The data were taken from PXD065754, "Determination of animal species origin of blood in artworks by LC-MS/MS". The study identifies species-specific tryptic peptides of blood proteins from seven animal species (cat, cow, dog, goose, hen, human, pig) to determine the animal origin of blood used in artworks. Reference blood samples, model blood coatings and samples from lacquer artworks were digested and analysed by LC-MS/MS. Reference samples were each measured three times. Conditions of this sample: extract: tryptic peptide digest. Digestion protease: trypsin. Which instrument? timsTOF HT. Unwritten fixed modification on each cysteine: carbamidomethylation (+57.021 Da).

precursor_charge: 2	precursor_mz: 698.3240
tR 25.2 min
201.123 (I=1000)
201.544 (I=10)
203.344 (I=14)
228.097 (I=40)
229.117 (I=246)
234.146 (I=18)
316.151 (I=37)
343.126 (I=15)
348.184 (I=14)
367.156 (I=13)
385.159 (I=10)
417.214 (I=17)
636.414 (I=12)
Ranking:
* SLDTDDGTRSNSK (high)
Elemental formula: C53H90N18O26 | Calculated monoisotopic mass: 1394.6274 Da | Mass error: +4.4 ppm | Explained intensity: 92% | Bond coverage: 4 of 12 | Protein: C2 domain-containing protein (SYT9, A0ABI7ZES2) | Protein positions: 207-219 | Organism: Felis catus | Measured neutral mass: 1394.633 Da | Order not shown by the fragments: S1-L2, T4-S10, S12-K13
Peak assignments:
ion	m/z
b2	201.12
int LD	229.12
y2	234.15
b3	316.15
y3	348.18
y4-18	417.21